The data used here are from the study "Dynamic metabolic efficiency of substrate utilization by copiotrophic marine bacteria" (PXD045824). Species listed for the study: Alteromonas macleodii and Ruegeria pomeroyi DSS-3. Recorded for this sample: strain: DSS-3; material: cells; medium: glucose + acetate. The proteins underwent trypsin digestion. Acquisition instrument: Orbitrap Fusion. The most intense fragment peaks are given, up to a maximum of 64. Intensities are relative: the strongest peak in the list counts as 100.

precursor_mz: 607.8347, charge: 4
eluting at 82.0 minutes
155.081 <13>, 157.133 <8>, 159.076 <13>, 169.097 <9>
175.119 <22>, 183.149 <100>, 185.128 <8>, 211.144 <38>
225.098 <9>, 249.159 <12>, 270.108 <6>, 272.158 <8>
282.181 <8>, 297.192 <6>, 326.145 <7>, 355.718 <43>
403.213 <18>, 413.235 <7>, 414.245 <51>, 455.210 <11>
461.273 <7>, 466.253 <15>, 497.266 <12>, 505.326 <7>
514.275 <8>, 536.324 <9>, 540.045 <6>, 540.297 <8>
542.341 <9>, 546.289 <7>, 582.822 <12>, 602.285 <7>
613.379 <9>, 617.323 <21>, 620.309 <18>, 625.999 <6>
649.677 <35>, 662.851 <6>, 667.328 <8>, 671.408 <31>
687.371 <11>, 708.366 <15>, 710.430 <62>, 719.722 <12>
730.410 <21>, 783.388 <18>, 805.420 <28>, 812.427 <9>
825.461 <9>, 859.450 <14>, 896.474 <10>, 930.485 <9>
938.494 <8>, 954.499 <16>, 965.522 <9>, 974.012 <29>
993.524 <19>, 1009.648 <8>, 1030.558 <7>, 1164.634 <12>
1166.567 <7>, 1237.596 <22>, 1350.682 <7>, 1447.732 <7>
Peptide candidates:
  ASIPIASGRPWQPIEDPAKPAAR | toss-up
  SAIPIASGRPWQPIEDPAKPAAR | long shot
Observed mass: 2427.310 Da
Peaks accounted for for the first candidate: y7 710.430; y4 414.245; y7^2+ 355.718; y18^3+ 649.677; y18^2+ 974.012; y1 175.119; y9 954.499; b2 159.076; y20^3+ 719.722; y11^2+ 582.822; y11 1164.634; PIED internal 455.210; y19^3+ 687.371; y6 613.379; y8 825.461; y5 542.341; y20^4+ M+1 540.297; PIA internal 282.181; y17^2+ 938.494; b3 272.158; y19^2+ 1030.558; y8^2+ 413.235; y17^3+ 625.999; y20^4+ 540.045; PAK internal 297.192